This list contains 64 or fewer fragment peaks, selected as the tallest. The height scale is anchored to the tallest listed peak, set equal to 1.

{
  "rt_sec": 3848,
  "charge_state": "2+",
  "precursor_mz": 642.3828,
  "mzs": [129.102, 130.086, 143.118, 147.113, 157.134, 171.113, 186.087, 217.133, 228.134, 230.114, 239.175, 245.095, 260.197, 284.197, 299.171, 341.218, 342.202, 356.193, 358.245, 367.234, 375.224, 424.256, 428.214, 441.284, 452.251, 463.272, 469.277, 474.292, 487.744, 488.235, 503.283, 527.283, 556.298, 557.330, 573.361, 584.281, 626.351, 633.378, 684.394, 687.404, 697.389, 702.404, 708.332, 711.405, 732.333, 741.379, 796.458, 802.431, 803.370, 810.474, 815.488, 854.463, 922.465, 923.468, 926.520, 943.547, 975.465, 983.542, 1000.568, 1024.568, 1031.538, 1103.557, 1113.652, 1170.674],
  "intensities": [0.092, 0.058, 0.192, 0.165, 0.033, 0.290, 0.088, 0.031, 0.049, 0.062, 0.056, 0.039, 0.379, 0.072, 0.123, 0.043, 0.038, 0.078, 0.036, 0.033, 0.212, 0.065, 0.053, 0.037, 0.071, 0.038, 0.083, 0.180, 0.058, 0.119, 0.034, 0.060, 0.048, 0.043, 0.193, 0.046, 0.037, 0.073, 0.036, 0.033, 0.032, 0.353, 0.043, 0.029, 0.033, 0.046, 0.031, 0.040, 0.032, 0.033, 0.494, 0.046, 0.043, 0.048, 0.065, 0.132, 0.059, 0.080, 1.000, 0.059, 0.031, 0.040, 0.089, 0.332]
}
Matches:
1. IGIGQLEVVDLK, probability 99%
Elemental formula: C58H102N14O18 | Mass error: +1.1 ppm | Bond coverage: 11 of 11 | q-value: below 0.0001 | Neutral mass: 1282.751 Da | Order taken from the database: none
Fragment annotation:
ion	m/z
y1-H2O	129.102
y1-NH3	130.086
a2	143.118
y1	147.113
b2	171.113
int(GQ)	186.087
int(GIG)	228.134
y2	260.197
b3	284.197
int(IGQ)	299.171
b4	341.218
int(LEV)	342.202
int(GIGQ)	356.193
y3	375.224
int(GQLE)	428.214
a5	441.284
b5-NH3	452.251
y8-H2O^2	463.272
b5	469.277
y4	474.292
y10^2	557.330
y5	573.361
precursor-H2O^2	633.378
y6-H2O	684.394
y6	702.404
b7	711.405
b8	810.474
y7	815.488
y8-NH3	926.520
y8	943.547
y9-NH3	983.542
y9	1000.568
b10	1024.568
y10	1113.652
y11	1170.674

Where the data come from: The study's record names Sulfurospirillum multivorans and Sulfurospirillum cavolei NBRC 109482. Sample conditions: material: cells; extract: crude extract, short SDS gel cleanup. Peptides were generated by digestion with trypsin. Instrument: Orbitrap Fusion (fragmentation by HCD).